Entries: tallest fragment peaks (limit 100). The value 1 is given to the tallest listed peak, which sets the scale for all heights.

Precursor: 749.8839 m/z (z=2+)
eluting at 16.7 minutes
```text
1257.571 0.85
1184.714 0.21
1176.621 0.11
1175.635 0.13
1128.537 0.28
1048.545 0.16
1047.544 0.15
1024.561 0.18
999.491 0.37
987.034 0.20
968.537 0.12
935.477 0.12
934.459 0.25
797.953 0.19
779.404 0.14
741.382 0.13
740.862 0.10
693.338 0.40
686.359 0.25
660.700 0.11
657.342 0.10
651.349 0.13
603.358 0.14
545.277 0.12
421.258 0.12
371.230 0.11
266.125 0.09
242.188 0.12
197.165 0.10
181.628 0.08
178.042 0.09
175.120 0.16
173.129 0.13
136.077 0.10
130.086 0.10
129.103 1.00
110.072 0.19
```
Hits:
1) LKEEGYQTEFVR (near certain)
Modifications: none; Elemental formula: C67H103N17O22; Monoisotopic mass: 1497.7464 Da; Mass error: +4.6 ppm; Matched intensity: 39%; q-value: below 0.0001; Protein: PucR C-terminal helix-turn-helix domain protein (DEACI_1721, A0A8S0VY46)
Fragment ions: 136.077 [imm. Y]; 175.120 [y1]; 242.188 [b2]; 371.230 [b3]; 421.258 [y3]; 651.349 [y5]; 693.338 [y11^2]; 740.862 [p-H2O^2]; 779.404 [y6]; 999.491 [y8]; 1128.537 [y9]; 1257.571 [y10]

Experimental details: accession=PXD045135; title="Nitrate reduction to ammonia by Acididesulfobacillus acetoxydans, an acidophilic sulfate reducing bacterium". Sample species: Acididesulfobacillus acetoxydans. Recorded for this sample: strain: DSM 29876; material: cells; medium: anoxic basal medium with glycerol and yeast extract; time: mid-exponential phase; treatment: nitrate as electron acceptor (20 mM nitrate). The sample was digested using trypsin. MS/MS on Orbitrap Exploris 480, fragmentation by HCD.